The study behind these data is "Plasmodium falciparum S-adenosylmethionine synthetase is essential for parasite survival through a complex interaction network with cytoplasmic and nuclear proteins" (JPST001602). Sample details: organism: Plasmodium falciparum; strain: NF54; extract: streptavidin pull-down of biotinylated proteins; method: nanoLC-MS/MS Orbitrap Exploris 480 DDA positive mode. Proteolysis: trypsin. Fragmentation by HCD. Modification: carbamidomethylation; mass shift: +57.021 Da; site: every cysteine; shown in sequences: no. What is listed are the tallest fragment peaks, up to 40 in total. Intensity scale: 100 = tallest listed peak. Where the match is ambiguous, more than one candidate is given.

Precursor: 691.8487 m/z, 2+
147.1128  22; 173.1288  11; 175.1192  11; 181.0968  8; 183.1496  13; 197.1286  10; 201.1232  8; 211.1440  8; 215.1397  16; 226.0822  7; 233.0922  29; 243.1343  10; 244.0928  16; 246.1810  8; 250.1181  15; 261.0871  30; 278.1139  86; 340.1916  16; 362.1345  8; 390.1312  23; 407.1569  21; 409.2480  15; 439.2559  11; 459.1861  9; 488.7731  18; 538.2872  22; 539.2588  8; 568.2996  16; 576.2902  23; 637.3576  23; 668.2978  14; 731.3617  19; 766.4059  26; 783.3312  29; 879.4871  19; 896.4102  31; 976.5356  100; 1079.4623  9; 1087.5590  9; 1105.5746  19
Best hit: YNEPIEVEYVK, near certain, 99%
Bonds covered: 9 of 10
Residues whose order the peaks leave open: Y1-N2
Matched peaks: 147.11 is y1, 183.15 is PI-CO internal, 211.14 is PI internal, 226.08 is NE-H2O internal, 244.09 is NE internal, 246.18 is y2, 250.12 is a2, 261.09 is b2-NH3, 278.11 is b2, 390.13 is b3-NH3, 407.16 is b3, 409.25 is y3, 439.26 is PIEV internal, 488.77 is y8²⁺, 538.29 is y4, 568.30 is PIEVE internal, 637.36 is y5, 731.36 is PIEVEY internal, 766.41 is y6, 879.49 is y7, 976.54 is y8, 1087.56 is y9-H2O, 1105.57 is y9
Likely co-fragmented peptide: ELNLEHDNNVLDEYNSR, charge 3, m/z 691.99; its peaks: 175.12 is y1, 243.13 is b2, 539.26 is y4, 668.30 is y5, 783.33 is y6, 896.41 is y7